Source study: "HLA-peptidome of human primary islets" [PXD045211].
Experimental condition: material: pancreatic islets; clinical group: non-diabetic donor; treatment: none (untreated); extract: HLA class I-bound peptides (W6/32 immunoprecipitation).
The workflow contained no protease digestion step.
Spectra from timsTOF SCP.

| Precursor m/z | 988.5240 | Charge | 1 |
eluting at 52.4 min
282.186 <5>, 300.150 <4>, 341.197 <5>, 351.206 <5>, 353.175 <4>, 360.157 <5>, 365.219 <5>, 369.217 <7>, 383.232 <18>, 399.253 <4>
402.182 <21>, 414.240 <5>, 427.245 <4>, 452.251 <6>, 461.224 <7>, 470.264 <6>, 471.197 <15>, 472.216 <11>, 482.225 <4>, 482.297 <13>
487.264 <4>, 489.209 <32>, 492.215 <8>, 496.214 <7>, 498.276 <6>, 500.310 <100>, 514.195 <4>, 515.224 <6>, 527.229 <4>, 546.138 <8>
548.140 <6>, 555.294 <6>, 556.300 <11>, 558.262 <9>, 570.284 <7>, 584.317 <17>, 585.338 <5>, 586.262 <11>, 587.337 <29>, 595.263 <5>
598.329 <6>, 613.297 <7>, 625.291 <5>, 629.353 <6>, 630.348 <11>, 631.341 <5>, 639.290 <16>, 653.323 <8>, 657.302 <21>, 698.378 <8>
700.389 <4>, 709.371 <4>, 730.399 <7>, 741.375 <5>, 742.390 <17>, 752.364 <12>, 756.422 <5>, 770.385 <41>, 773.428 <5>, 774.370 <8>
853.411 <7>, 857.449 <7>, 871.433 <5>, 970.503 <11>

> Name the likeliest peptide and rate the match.
1) SQWSPALTV: 99%

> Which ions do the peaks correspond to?
500.310: y5
587.337: y6
773.428: y7
402.182: b3
489.209: b4
586.262: b5
657.302: b6
770.385: b7
871.433: b8
482.297: y5-18
471.197: b4-18
639.290: b6-18
752.364: b7-18
853.411: b8-18
558.262: a5
742.390: a7
970.503: precursor-18
282.186: PAL internal
369.217: SPAL internal
383.232: PALT internal

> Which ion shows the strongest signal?
The annotation at m/z 500.310 is y5, which stands for the last 5 residues (PALTV), charge 1+.

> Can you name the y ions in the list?
y5, y6 and y7.